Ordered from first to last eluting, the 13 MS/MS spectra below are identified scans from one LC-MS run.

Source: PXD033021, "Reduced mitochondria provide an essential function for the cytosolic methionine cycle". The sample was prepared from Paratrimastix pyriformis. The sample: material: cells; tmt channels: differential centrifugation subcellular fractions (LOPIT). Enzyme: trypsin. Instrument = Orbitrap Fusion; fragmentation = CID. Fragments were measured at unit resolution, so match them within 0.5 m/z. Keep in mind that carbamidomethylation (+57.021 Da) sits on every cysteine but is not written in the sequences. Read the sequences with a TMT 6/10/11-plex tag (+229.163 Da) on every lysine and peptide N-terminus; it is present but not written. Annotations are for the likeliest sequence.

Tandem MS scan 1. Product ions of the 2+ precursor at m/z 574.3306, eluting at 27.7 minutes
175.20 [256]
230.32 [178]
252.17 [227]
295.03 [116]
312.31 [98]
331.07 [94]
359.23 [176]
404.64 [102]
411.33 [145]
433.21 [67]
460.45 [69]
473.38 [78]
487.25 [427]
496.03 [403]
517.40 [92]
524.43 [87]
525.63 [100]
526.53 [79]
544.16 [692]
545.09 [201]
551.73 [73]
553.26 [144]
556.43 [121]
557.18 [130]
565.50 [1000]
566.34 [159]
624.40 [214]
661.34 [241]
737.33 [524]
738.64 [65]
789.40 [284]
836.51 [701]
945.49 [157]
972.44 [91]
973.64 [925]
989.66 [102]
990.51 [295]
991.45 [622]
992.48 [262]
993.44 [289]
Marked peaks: 175.20 is y1, 312.31 is y2, 411.33 is y3, 524.43 is y4, 661.34 is y5, 789.40 is y6, 359.23 is b1, 487.25 is b2, 624.40 is b3, 737.33 is b4, 836.51 is b5, 973.64 is b6, 331.07 is a1 or y5^2+, 565.50 is precursor-H2O^2+
Sequence: EQHLVHR
Chance of being right: 99%
Theoretical neutral mass: 1146.6461 Da
Protein's organism: Paratrimastix pyriformis
Neutral mass: 1146.647 Da
Residues the ladder does not order: none

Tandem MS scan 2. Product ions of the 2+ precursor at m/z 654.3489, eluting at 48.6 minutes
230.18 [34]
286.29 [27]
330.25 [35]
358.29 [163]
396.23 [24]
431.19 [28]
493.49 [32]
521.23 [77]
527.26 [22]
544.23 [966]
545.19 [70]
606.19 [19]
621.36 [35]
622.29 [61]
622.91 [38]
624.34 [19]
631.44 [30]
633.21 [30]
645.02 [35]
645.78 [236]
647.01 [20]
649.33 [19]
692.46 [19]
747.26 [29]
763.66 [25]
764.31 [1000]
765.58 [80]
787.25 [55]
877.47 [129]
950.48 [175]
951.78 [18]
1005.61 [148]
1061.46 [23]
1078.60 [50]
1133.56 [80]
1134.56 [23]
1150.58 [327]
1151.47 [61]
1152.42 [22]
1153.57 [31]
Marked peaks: 431.19 is y3, 544.23 is y4, 787.25 is y6, 950.48 is y7, 358.29 is b1, 521.23 is b2, 649.33 is b3, 764.31 is b4, 877.47 is b5, 1005.61 is b6, 1133.56 is b7, 527.26 is y4-NH3, 631.44 is b3-H2O, 747.26 is b4-NH3, 621.36 is a3, 545.19 is y4 13C, 1134.56 is b7 13C
Sequence: QYQDLQQR
Chance of being right: 99%
Theoretical neutral mass: 1306.6833 Da
Protein's organism: Paratrimastix pyriformis
Neutral mass: 1306.683 Da
Residues the ladder does not order: none

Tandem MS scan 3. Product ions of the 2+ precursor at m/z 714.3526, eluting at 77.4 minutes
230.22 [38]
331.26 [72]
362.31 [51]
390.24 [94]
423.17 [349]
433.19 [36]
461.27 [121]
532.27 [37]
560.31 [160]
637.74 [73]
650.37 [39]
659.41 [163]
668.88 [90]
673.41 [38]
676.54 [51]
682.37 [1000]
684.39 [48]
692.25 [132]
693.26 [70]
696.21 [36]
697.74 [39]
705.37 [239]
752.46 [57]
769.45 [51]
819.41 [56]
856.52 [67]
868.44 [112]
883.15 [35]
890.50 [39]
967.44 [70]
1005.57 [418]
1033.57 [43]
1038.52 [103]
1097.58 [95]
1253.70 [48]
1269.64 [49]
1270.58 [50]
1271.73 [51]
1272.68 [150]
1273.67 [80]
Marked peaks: 423.17 is y3, 769.45 is y6, 868.44 is y7, 967.44 is y8, 1038.52 is y9, 390.24 is b1, 461.27 is b2, 560.31 is b3, 659.41 is b4, 819.41 is b5, 890.50 is b6, 1005.57 is b7, 1253.70 is b9, 752.46 is y6-NH3, 362.31 is a1, 433.19 is a2, 532.27 is a3, 705.37 is precursor-H2O^2+
Sequence: CAVVCADTFR
Chance of being right: 99%
Theoretical neutral mass: 1426.6900 Da
Protein's organism: Paratrimastix pyriformis
Neutral mass: 1426.691 Da
Residues the ladder does not order: T8-F9

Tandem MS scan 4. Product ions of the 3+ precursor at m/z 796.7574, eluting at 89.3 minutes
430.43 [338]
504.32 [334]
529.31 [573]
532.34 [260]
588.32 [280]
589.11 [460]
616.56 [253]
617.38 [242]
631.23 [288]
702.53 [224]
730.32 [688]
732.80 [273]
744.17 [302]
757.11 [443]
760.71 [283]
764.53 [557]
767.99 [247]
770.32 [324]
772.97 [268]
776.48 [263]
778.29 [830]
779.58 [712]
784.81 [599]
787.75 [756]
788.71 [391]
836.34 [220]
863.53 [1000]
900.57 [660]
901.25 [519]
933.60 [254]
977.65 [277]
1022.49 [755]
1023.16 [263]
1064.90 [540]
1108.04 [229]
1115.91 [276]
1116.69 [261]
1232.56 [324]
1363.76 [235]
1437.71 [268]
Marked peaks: 589.11 is y5, 901.25 is y15^2+, 588.32 is b3, 900.57 is b13^2+, 1022.49 is b15^2+, 1108.04 is b17^2+
Sequence: WATGTEGPLANKDEDAVR
Chance of being right: 90%
Theoretical neutral mass: 2387.2487 Da
Protein's organism: Paratrimastix pyriformis
Neutral mass: 2387.250 Da
Residues the ladder does not order: W1-T3, G4-D13, E14-D15, A16-V17

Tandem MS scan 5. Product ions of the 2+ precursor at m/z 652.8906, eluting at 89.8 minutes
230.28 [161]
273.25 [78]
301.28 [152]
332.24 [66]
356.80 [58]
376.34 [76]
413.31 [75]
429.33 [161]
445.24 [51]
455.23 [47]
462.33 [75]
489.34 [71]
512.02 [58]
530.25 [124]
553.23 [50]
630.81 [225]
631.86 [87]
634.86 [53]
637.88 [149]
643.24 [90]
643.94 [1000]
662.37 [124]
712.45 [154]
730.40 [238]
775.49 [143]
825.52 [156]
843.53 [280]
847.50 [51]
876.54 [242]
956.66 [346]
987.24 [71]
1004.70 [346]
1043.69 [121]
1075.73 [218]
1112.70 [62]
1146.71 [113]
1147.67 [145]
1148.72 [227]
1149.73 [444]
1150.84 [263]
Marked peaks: 462.33 is y4, 662.37 is y6, 775.49 is y7, 876.54 is y8, 1004.70 is y9, 301.28 is b1, 429.33 is b2, 530.25 is b3, 730.40 is b5, 843.53 is b6, 956.66 is b7, 1043.69 is b8, 445.24 is y4-NH3, 712.45 is b5-H2O, 825.52 is b6-H2O, 1112.70 is b9-H2O, 273.25 is a1, 643.94 is precursor-H2O^2+
Sequence: AQTLSILSSR
Chance of being right: 99%
Theoretical neutral mass: 1303.7663 Da
Protein's organism: Paratrimastix pyriformis
Neutral mass: 1303.767 Da
Residues the ladder does not order: S9-R10

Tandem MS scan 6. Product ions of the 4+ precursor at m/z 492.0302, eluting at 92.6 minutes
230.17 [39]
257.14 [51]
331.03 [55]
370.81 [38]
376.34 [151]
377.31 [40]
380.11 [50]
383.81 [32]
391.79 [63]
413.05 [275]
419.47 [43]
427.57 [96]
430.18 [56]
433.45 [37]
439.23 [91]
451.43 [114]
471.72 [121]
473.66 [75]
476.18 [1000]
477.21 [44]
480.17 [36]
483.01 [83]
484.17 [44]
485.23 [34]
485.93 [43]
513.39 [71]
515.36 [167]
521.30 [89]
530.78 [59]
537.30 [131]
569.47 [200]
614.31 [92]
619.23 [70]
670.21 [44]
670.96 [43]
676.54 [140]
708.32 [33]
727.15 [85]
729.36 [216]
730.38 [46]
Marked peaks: 376.34 is y1, 513.39 is y2, 370.81 is y4^2+, 427.57 is y5^2+, 569.47 is y7^2+, 413.05 is y8^3+, 676.54 is y9^2+, 451.43 is y9^3+, 515.36 is b3, 614.31 is b4, 729.36 is b5, 727.15 is b11^2+, 377.31 is y1 13C, 730.38 is b5 13C
Sequence: DLGVDVM[Oxidation]HLNLHK
Chance of being right: 99%
Theoretical neutral mass: 1964.0919 Da
Neutral mass: 1964.092 Da
Residues the ladder does not order: D1-G3, M7-H8, N10-L11

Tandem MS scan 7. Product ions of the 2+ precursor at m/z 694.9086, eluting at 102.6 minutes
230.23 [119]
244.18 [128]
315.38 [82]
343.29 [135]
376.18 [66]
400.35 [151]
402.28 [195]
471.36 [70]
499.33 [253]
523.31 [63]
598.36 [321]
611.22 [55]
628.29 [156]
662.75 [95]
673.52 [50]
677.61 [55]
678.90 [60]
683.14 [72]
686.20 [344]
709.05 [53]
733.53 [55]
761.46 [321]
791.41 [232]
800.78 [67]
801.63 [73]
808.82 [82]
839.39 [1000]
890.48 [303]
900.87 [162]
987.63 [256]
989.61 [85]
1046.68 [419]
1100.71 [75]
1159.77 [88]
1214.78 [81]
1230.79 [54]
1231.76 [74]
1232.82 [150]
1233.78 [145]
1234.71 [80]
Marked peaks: 402.28 is y3, 628.29 is y5, 791.41 is y6, 890.48 is y7, 989.61 is y8, 1046.68 is y9, 343.29 is b1, 400.35 is b2, 499.33 is b3, 598.36 is b4, 761.46 is b5, 987.63 is b7, 1100.71 is b8, 1214.78 is b9, 611.22 is y5-NH3, 315.38 is a1, 471.36 is a3, 733.53 is a5, 686.20 is precursor-H2O^2+
Sequence: LGVVYPEINR
Chance of being right: 99%
Theoretical neutral mass: 1387.8026 Da
Neutral mass: 1387.803 Da
Residues the ladder does not order: P6-E7

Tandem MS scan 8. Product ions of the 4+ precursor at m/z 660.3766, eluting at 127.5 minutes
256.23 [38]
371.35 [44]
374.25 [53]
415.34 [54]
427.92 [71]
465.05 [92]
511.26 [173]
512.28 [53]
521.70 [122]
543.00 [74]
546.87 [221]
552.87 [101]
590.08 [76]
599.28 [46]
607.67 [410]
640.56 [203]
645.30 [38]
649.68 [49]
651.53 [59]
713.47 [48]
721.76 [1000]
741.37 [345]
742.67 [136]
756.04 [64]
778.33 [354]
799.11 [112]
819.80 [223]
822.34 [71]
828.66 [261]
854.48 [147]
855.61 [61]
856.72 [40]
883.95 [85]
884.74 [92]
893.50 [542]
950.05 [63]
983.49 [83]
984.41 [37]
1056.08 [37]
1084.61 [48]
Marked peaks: 374.25 is y3, 511.26 is y4, 256.23 is y4^2+, 741.37 is y6, 371.35 is y6^2+, 854.48 is y7, 427.92 is y7^2+, 983.49 is y8, 1084.61 is y9, 543.00 is y9^2+, 599.28 is y10^2+, 713.47 is y12^2+, 415.34 is b3^2+, 465.05 is b4^2+, 521.70 is b5^2+, 607.67 is b7^2+, 721.76 is b9^2+, 778.33 is b10^2+, 828.66 is b11^2+, 893.50 is b12^2+, 950.05 is b13^2+, 819.80 is b11-H2O^2+, 883.95 is b12-H2O^2+, 512.28 is y4 13C, 855.61 is y7 13C, 984.41 is y8 13C
Sequence: LKEVLGDLDLTEITEHQAR
Chance of being right: 99%
Theoretical neutral mass: 2637.4743 Da
Protein's organism: Paratrimastix pyriformis
Neutral mass: 2637.477 Da
Residues the ladder does not order: L1-E3, G6-D7, L8-D9, T14-E15, Q17-R19

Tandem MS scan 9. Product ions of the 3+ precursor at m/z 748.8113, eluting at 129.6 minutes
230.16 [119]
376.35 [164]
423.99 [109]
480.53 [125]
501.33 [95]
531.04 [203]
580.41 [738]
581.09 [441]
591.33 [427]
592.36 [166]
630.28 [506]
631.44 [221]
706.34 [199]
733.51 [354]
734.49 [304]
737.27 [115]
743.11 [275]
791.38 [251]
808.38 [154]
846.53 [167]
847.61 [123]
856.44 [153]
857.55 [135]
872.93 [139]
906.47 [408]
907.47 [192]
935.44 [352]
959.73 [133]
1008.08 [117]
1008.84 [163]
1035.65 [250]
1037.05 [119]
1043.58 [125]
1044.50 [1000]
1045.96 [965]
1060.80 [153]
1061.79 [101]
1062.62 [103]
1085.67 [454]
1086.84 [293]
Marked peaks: 376.35 is y1, 733.51 is y2, 846.53 is y3, 423.99 is y3^2+, 959.73 is y4, 480.53 is y4^2+, 1060.80 is y5, 531.04 is y5^2+, 580.41 is y6^2+, 808.38 is y10^2+, 872.93 is y11^2+, 501.33 is b3, 630.28 is b4, 856.44 is b6, 1085.67 is b8, 935.44 is b13^2+, 1043.58 is y5-NH3, 631.44 is b4 13C, 1061.79 is y5 13C, 1086.84 is b8 13C
Sequence: GTIEILNDVTLIKK
Chance of being right: 99%
Theoretical neutral mass: 2243.4073 Da
Protein's organism: Paratrimastix pyriformis
Neutral mass: 2243.412 Da
Residues the ladder does not order: G1-I3, N7-D8

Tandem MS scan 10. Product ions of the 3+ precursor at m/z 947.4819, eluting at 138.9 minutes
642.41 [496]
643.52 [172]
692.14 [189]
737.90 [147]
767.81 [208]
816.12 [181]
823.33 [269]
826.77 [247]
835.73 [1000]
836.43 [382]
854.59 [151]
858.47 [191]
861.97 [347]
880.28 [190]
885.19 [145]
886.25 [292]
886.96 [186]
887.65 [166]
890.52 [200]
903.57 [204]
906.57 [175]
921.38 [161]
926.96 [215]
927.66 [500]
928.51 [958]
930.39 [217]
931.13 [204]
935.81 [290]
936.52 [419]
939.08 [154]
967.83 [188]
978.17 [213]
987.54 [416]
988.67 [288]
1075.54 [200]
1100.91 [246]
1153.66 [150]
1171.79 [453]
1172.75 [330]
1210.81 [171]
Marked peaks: 823.33 is y8, 835.73 is y17^2+, 927.66 is y19^2+, 978.17 is y20^2+, 642.41 is b4, 987.54 is b7, 1075.54 is b19^2+, 1153.66 is b9-H2O, 858.47 is a6, 643.52 is b4 13C, 988.67 is b7 13C
Sequence: MPALPFTPSPPLNEGPAAMSGSTANR
Chance of being right: 90%
Theoretical neutral mass: 2839.4200 Da
Protein's organism: Paratrimastix pyriformis
Neutral mass: 2839.424 Da
Residues the ladder does not order: M1-L4, P5-F6, P8-S9, P10-A18, S20-R26

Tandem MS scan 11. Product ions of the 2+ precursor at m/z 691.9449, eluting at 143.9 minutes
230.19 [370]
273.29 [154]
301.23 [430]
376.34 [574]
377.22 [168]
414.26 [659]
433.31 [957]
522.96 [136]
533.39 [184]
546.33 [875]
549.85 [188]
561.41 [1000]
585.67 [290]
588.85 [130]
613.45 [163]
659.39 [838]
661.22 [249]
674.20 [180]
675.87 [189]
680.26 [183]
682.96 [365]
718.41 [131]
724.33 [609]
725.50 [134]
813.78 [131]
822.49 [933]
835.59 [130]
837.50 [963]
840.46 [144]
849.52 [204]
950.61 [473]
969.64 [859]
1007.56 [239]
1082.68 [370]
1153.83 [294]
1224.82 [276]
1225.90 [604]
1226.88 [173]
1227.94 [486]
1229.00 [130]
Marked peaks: 376.34 is y1, 433.31 is y2, 546.33 is y3, 659.39 is y4, 822.49 is y5, 969.64 is y6, 1082.68 is y7, 301.23 is b1, 414.26 is b2, 561.41 is b3, 724.33 is b4, 837.50 is b5, 950.61 is b6, 1007.56 is b7, 273.29 is a1, 533.39 is a3, 682.96 is precursor-H2O^2+, 377.22 is y1 13C, 725.50 is b4 13C
Sequence: ALFYLLGK
Chance of being right: 99%
Theoretical neutral mass: 1381.8739 Da
Protein's organism: Paratrimastix pyriformis
Neutral mass: 1381.875 Da
Residues the ladder does not order: none

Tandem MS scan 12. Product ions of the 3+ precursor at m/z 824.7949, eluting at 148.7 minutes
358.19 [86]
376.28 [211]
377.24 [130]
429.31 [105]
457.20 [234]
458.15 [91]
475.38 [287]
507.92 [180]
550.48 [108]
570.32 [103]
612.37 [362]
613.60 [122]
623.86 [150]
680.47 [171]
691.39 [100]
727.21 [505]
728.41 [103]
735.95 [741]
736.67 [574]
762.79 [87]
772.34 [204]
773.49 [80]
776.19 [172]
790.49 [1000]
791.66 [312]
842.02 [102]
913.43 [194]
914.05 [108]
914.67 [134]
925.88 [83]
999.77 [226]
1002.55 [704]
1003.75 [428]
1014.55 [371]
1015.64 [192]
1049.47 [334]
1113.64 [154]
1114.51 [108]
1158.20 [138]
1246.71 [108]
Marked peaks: 376.28 is y1, 475.38 is y2, 612.37 is y3, 913.43 is y5, 1014.55 is y6, 507.92 is y6^2+, 1113.64 is y7, 735.95 is y10^2+, 842.02 is y12^2+, 691.39 is b4, 790.49 is b5, 1002.55 is b7, 550.48 is b8^2+, 1246.71 is b9, 680.47 is b10^2+, 999.77 is b15^2+, 1049.47 is b16^2+, 358.19 is y1-H2O, 623.86 is b9^2+ or y14^3+, 791.66 is b5 13C, 1015.64 is y6 13C, 1114.51 is y7 13C
Sequence: FINSVPDPFLVTWDHVK
Chance of being right: 99%
Theoretical neutral mass: 2471.3619 Da
Protein's organism: Paratrimastix pyriformis
Neutral mass: 2471.363 Da
Residues the ladder does not order: F1-S4, P6-D7, W13-D14

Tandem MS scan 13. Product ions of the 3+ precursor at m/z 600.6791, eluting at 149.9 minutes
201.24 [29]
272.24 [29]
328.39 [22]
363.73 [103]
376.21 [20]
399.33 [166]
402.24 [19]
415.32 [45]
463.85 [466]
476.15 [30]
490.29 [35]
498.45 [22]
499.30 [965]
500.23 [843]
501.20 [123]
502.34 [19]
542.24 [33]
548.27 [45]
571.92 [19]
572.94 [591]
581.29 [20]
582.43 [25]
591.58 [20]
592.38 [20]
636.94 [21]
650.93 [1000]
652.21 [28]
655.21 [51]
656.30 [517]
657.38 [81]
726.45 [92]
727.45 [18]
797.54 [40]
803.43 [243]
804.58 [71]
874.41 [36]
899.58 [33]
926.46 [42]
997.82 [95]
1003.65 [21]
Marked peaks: 500.23 is y4, 656.30 is y6, 803.43 is y7, 874.41 is y8, 542.24 is b3, 726.45 is b5, 363.73 is b5^2+, 797.54 is b6, 399.33 is b6^2+, 926.46 is b7, 463.85 is b7^2+, 499.30 is b8^2+, 572.94 is b9^2+, 650.93 is b11^2+, 581.29 is y5-H2O, 490.29 is b8-H2O^2+, 501.20 is y4 13C, 657.38 is y6 13C, 727.45 is b5 13C
Sequence: IAQIAAEAFGVPLDR
Chance of being right: 99%
Theoretical neutral mass: 1799.0144 Da
Protein's organism: Paratrimastix pyriformis
Neutral mass: 1799.015 Da
Residues the ladder does not order: I1-Q3, I4-A5, G10-V11, P12-R15